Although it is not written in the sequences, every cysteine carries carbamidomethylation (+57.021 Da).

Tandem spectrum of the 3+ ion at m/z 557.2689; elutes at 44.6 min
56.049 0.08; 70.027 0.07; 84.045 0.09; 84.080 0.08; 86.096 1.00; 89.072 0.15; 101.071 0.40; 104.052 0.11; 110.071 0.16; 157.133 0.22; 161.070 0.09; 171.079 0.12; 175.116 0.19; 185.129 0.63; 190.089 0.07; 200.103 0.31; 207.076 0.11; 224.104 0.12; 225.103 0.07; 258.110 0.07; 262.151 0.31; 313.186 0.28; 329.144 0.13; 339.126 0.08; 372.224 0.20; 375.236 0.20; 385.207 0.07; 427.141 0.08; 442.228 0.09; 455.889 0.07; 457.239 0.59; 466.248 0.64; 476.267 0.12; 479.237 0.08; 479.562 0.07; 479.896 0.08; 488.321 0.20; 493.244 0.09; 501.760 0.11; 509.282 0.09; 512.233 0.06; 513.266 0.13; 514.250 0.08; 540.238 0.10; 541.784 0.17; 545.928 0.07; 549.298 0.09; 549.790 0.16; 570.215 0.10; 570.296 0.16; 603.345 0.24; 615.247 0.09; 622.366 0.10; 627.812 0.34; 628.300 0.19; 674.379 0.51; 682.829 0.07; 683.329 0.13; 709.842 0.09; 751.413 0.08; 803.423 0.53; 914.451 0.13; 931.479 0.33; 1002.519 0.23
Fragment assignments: y4 372.22 | y5 +H 509.28 | y6 +L 622.37 | y7 +E 751.41 | y9++ +SI 476.27 | y10++ +M 541.78 | y11++ +G 570.30 | y12++ +D 627.81 | y15+++ +SAQ 514.25 | y13-H2O++ 682.83 | y13-NH3++ 683.33 | b6-H2O 570.22 | imm E-H2O 84.05 | imm K-NH3 84.08 | imm L/I 86.10 | imm Q 101.07 | imm M 104.05 | imm H 110.07
Candidates, best first:
* ESAQDGMSIELHPGAK - 99%
Mods: none | Chemical formula: C69H112N20O26S | Mass error: +4.3 ppm | Bonds covered: 9 of 15 | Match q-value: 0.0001 | Order taken from the database: S2-Q4, S8-I9, P13-K16

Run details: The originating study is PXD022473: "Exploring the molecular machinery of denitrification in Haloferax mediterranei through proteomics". Sample source (organism): Haloferax mediterranei ATCC 33500. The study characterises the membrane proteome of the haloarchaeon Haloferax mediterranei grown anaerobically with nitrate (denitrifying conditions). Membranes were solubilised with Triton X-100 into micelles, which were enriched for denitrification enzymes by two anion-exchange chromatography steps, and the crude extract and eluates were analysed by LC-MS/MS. Conditions of this sample: strain: R-4 (ATCC 33500); material: membrane fraction (detergent micelles); genotype: wild type; treatment: anaerobic with 50 mM nitrate (denitrifying); time: 6 days anaerobic incubation; medium: 20% salt water with 0.5% yeast extract; extract: Triton X-100 solubilised membrane proteins; method: reversed-phase peptide LC, positive ESI QTOF, Auto MS/MS. Protein cleavage by trypsin. The fragmentation method was CID.